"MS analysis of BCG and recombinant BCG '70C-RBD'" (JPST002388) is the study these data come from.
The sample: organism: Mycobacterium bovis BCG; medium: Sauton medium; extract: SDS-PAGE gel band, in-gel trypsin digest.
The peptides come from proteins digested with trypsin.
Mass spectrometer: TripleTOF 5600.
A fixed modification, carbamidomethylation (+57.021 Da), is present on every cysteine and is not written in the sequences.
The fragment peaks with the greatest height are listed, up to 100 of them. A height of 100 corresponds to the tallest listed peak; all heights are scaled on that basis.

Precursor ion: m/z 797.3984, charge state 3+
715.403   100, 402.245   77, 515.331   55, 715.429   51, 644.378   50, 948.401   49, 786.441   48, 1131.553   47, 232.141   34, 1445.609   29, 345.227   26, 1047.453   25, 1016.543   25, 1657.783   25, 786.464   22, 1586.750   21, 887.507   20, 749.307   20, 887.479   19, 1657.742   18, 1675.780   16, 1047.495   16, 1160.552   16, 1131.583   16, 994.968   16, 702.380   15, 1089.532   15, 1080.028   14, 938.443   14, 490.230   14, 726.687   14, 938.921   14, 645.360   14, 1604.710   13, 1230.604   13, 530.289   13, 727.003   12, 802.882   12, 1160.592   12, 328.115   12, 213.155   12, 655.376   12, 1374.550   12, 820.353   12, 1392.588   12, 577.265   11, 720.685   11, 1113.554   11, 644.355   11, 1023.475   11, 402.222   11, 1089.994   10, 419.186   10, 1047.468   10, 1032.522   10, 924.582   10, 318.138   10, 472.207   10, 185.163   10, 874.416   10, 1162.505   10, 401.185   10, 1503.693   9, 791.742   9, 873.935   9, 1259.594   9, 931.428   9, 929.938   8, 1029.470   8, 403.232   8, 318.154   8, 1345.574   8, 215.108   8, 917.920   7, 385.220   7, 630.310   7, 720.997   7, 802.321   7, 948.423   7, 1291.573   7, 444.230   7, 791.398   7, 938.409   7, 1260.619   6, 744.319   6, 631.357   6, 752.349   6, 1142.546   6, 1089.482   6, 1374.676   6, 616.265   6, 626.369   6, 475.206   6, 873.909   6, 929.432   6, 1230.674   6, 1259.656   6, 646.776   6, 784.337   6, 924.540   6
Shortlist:
  LVPGYTASGDAQVDETAAEIGLGR (confident, 99%)
Formula: C102H164N28O38; Calculated mass: 2389.1761 Da; Explained intensity: 52%; Backbone bonds with an ion: 16 of 23; Precursor neutral mass: 2389.173 Da
Assignments: a2+ at 185.163 | b2+ at 213.155 | y2-NH3+ at 215.108 | y2+ at 232.141 | y3+ at 345.227 | y4-NH3+ at 385.220 | y4+ at 402.245 | int. PGYT at 419.186 | int. QVDE at 472.207 | int. PGYTA at 490.230 | y5+ at 515.331 | b5+ at 530.289 | int. PGYTAS at 577.265 | y6-H2O+ at 626.369 | b6+ at 631.357 | y6+ at 644.378 | b7+ at 702.380 | y7+ at 715.403 | y22+++ at 726.687 | y8+ at 786.441 | parent-H2O+++ at 791.398 | parent-NH3+++ at 791.742 | y9+ at 887.507 | y10+ at 1016.543 | b11+ at 1032.522 | y22++ at 1089.532 | y11-H2O+ at 1113.554 | y11+ at 1131.553 | b12-H2O+ at 1142.546 | b12+ at 1160.552 | y12+ at 1230.604 | b13+ at 1259.656 | b14+ at 1374.676 | b15+ at 1503.693 | b16-H2O+ at 1586.750 | b16+ at 1604.710 | b17-H2O+ at 1657.783 | b17+ at 1675.780